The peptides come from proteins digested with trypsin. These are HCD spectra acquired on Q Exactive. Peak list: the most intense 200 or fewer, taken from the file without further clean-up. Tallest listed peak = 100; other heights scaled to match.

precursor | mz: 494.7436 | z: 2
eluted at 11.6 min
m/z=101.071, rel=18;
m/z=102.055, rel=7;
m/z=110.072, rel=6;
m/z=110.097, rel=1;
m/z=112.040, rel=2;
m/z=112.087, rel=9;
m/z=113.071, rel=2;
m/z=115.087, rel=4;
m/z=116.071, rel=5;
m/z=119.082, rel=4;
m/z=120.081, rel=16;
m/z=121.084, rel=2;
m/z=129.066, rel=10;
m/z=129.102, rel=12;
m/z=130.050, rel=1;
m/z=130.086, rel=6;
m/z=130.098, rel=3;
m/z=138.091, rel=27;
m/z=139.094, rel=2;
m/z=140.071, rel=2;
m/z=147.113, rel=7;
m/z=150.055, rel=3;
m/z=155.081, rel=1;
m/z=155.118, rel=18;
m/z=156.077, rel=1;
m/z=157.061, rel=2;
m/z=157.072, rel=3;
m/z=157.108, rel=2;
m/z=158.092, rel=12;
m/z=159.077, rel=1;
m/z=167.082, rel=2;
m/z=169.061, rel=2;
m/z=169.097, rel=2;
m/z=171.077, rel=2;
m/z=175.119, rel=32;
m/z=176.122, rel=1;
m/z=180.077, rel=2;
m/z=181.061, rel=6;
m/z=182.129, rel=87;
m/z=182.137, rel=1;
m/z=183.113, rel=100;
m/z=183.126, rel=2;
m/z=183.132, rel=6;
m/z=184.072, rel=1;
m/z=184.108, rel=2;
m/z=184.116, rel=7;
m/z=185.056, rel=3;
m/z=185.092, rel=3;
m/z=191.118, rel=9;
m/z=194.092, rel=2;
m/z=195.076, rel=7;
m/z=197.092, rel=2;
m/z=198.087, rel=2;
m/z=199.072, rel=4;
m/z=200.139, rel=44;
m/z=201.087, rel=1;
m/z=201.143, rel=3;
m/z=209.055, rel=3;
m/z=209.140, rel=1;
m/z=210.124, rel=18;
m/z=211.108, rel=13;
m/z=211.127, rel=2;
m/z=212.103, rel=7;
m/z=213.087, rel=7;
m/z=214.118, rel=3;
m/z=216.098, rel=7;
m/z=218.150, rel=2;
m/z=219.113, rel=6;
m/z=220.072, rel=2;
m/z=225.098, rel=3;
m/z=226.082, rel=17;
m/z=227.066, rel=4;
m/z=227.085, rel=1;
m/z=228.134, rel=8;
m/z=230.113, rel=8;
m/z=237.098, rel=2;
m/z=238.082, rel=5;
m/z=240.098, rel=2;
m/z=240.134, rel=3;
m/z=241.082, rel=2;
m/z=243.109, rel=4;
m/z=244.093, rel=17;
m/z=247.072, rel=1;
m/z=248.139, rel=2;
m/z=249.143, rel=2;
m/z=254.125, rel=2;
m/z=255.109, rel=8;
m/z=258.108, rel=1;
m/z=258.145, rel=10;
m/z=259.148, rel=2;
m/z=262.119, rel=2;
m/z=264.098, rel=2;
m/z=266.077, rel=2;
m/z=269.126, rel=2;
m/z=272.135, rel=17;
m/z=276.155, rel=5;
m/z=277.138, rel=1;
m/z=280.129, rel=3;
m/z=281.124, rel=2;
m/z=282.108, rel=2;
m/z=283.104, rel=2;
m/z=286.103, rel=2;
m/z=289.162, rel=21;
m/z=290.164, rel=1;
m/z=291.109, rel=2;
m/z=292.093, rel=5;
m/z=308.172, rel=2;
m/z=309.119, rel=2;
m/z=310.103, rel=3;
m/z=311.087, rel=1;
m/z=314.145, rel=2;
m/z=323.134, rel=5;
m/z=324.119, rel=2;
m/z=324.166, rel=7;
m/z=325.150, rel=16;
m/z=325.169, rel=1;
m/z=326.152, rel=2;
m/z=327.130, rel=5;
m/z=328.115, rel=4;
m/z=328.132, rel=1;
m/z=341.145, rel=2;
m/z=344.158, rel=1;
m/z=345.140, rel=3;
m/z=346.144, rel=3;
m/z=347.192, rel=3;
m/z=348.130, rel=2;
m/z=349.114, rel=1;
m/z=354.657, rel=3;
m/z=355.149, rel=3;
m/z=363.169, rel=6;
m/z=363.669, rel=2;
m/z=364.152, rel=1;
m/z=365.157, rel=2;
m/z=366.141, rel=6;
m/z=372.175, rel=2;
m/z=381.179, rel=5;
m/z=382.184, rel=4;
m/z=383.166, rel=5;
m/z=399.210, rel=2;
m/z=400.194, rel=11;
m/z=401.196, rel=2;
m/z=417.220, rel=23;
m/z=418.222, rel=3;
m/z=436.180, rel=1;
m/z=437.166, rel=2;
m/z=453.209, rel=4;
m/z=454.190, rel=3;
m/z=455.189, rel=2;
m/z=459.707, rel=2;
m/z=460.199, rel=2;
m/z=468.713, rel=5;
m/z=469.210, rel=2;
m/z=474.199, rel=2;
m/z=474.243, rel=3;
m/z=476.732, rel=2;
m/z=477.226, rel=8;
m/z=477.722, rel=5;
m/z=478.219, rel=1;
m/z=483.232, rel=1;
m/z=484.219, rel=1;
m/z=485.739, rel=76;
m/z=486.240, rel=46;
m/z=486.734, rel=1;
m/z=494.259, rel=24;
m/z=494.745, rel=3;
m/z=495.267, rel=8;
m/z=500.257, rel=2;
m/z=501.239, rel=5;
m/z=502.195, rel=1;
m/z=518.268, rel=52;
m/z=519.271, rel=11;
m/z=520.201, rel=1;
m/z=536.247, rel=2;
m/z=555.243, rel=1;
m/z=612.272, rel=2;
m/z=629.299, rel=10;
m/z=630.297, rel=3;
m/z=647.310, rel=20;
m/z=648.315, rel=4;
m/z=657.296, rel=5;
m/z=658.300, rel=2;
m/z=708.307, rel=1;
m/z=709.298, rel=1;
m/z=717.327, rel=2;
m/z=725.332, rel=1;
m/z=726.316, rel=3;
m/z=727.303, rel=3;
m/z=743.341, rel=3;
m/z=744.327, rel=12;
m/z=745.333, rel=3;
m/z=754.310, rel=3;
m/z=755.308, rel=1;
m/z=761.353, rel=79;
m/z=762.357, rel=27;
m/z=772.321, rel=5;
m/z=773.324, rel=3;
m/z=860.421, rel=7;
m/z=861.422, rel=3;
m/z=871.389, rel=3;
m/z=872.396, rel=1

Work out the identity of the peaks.
175.119 y1 +R, 289.162 y2 +N, 417.220 y3 +Q, 518.268 y4 +T, 647.310 y5 +E, 761.353 y6 +N, 381.179 y6^2, 860.421 y7 +V, 228.134 b2 +QV, 157.108 y1-H2O, 158.092 y1-NH3, 272.135 y2-NH3, 399.210 y3-H2O, 400.194 y3-NH3, 500.257 y4-H2O, 501.239 y4-NH3, 629.299 y5-H2O, 743.341 y6-H2O, 744.327 y6-NH3, 372.175 y6-H2O^2, 210.124 b2-H2O, 211.108 b2-NH3, 324.166 b3-H2O, 325.150 b3-NH3, 453.209 b4-H2O, 454.190 b4-NH3, 555.243 b5-NH3, 101.071 a1, 200.139 a2, 485.739 precursor-H2O^2, 494.745 precursor^2, 212.103 int(TQ-H2O), 214.118 int(VN), 216.098 int(NE-CO), 226.082 int(NE-H2O), 230.113 int(TQ), 243.109 int(QN), 244.093 int(NE), 327.130 int(NET-H2O), 344.158 int(TQN), 345.140 int(NET), 102.055 immonium E, 112.087 immonium R-NH3, 176.122 y1 M+1, 201.143 a2 M+1, 211.127 b2-H2O M+1, 227.085 int(NE-H2O) M+1, 290.164 y2 M+1, 325.169 b3-H2O M+1, 326.152 b3-NH3 M+1, 328.132 int(NET-H2O) M+1, 401.196 y3-NH3 M+1, 418.222 y3 M+1, 455.189 b4-NH3 M+1, 486.240 precursor-H2O^2 M+1, 519.271 y4 M+1, 648.315 y5 M+1, 745.333 y6-NH3 M+1, 762.357 y6 M+1, 861.422 y7 M+1

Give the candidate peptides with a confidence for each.
QVNETQNR
Chance of being right: 99%

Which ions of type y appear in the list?
y1, y2, y3, y4, y5, y6 and y7.